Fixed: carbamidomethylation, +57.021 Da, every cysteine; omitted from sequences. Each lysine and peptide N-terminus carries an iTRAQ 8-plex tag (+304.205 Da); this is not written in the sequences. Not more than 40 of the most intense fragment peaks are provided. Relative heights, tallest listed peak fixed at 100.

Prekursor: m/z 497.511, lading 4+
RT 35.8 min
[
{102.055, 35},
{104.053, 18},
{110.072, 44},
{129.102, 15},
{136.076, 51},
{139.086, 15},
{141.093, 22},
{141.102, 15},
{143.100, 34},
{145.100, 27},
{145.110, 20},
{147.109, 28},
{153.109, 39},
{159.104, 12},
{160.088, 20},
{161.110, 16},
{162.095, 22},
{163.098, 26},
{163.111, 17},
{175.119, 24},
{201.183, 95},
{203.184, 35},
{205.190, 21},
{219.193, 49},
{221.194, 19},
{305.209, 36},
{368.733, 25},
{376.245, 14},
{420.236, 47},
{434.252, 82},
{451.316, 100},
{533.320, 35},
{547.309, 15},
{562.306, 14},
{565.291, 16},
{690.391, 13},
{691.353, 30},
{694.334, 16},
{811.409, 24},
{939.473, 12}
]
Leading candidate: EMEAELEDERK
How sure: near certain
Modifications: only the fixed ones; Calculated mass: 1986.0189 Da; Bond coverage: 6 of 10; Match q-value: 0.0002; Residues the ladder does not order: A4-E5, L6-D8, E9-R10
Peaks accounted for:
- 451.316: y1
- 434.252: b1
- 305.209: intact tag
- 102.055: imm(E)
- 368.733: y3^2
- 104.053: imm(M)
- 565.291: b2
- 694.334: b3
- 547.309: y6^2

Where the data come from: Sampled organism(s): Homo sapiens. Conditions of this sample: material: uterosacral ligament connective tissue. For digestion, trypsin was used. The instrument was Q Exactive.